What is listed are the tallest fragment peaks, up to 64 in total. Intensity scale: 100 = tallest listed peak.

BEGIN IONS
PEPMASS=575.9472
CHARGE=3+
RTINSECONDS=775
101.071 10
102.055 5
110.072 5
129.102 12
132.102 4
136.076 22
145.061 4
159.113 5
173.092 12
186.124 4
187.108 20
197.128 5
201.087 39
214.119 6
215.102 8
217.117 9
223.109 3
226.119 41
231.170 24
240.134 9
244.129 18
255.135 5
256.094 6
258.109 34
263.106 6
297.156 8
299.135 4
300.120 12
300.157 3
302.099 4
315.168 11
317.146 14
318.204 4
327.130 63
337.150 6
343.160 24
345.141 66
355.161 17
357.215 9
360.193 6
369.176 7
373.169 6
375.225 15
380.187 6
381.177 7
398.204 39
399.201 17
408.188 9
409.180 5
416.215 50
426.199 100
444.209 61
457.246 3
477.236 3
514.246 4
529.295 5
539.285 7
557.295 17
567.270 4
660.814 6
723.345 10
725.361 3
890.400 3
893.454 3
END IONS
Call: YNKPSQDGLYEHFK
Probability: 45%
Assignments: [(101.071, "imm(Q)"), (102.055, "imm(E)"), (110.072, "imm(H)"), (129.102, "y1-H2O"), (136.076, "imm(Y)"), (408.188, "b7-H2O++"), (660.814, "y11++"), (723.345, "y5"), (890.400, "b8"), (893.454, "y7")]

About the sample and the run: Conditions of this sample: organism: Desulfofundulus kuznetsovii; strain: TPOSR; material: cells; genotype: wild type; treatment: electron donor: lactate (control); dose: 20 mM; time: mid-exponential phase; setting: 55 °C. Enzyme: trypsin. Precursors were fragmented using HCD; instrument: Orbitrap Exploris 480.